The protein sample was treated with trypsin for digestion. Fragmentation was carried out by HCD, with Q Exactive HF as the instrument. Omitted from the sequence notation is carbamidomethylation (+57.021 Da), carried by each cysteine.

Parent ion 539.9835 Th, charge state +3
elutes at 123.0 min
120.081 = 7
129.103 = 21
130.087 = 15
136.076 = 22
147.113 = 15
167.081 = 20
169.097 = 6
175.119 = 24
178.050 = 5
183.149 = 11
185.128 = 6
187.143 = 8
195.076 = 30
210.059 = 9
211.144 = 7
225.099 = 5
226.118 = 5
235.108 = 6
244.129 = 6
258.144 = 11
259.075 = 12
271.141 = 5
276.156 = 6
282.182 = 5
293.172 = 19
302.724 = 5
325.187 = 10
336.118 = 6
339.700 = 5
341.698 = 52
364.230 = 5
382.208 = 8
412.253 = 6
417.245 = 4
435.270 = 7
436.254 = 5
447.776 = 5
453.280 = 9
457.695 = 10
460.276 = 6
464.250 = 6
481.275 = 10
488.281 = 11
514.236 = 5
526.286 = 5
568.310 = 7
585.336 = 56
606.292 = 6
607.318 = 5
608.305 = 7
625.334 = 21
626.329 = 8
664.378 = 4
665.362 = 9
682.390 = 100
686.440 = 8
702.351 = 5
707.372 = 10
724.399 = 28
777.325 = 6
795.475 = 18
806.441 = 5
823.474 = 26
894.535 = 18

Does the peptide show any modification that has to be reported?
No modification to report.

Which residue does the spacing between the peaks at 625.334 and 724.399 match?
Spacing 99.065 -> valine (V), residue mass 99.068.

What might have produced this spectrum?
{"KDPLNGVVLPPALER": "almost certain"}

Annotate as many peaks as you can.
y(1) = 175.119 | y(3) = 417.245 | y(4) = 488.281 | y(5) = 585.336 | y(5)++ = 293.172 | y(6) = 682.390 | y(6)++ = 341.698 | y(7) = 795.475 | y(8) = 894.535 | y(8)++ = 447.776 | b(2) = 244.129 | b(5) = 568.310 | b(6) = 625.334 | b(7) = 724.399 | b(8) = 823.474 | y(6)-H2O = 664.378 | y(6)-NH3 = 665.362 | b(2)-H2O = 226.118 | b(4)-H2O = 436.254 | b(6)-H2O = 607.318 | b(6)-NH3 = 608.305 | b(7)-NH3 = 707.372 | b(8)-NH3 = 806.441 | PA internal = 169.097 | PL-CO internal = 183.149 | AL internal = 185.128 | PL internal = 211.144 | NGV internal = 271.141 | PAL internal = 282.182 | PLN internal = 325.187 | PLNG internal = 382.208 | PLNGV internal = 481.275

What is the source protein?
ATPase family AAA domain-containing protein 3 (atad-3, Q20748, Caenorhabditis elegans), residues 309 to 323.

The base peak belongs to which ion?
m/z 682.390 is due to y(6), that is, the last 6 residues (PPALER), charge 1+.